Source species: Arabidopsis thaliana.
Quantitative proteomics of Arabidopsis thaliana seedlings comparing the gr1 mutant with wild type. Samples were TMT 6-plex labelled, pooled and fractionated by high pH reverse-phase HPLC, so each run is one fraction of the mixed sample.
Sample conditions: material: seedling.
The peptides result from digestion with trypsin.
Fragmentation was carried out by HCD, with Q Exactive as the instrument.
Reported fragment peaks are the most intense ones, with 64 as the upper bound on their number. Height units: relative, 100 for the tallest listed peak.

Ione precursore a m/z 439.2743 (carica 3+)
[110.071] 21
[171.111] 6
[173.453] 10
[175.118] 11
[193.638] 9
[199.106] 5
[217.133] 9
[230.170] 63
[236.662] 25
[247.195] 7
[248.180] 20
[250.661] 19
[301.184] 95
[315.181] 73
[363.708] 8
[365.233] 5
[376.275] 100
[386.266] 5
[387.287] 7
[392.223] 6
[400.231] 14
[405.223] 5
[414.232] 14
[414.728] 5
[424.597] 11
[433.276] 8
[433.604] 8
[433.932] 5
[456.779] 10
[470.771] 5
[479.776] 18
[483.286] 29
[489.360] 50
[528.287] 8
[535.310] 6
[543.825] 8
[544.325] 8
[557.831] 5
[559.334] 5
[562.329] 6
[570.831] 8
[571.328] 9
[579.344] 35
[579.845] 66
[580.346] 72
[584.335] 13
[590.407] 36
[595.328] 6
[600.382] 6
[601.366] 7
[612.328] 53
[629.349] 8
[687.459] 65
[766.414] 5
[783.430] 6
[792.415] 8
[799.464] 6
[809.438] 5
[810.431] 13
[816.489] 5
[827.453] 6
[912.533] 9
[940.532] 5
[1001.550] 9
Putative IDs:
#1 [TMT6plex]-RNEPTIK[TMT6plex], probability 0.99
PTMs: a TMT 6/10/11-plex tag on the N-terminus and a TMT 6/10/11-plex tag on K7
Error: -1.1 ppm
Bond coverage: 6 of 6
Measured neutral mass: 1314.801 Da
Order not fixed by the main ion series: none
Fragment assignments: y1 = 376.275; y2 = 489.360; y3 = 590.407; y4 = 687.459; y5 = 816.489; b1 = 386.266; b1++ = 193.638; b2++ = 250.661; b3 = 629.349; b3++ = 315.181; b4++ = 363.708; b5 = 827.453; b5++ = 414.232; b6 = 940.532; b6++ = 470.771; y5-NH3 = 799.464; y6-H2O = 912.533; y6-H2O++ = 456.779; b2-NH3 = 483.286; b3-NH3 = 612.328; b5-H2O = 809.438; b5-NH3 = 810.431; b5-H2O++ = 405.223; a3 = 601.366; prec-H2O+++ = 433.276; prec-NH3+++ = 433.604; internal PT-CO = 171.111; internal PT = 199.106; cleaved tag = 230.170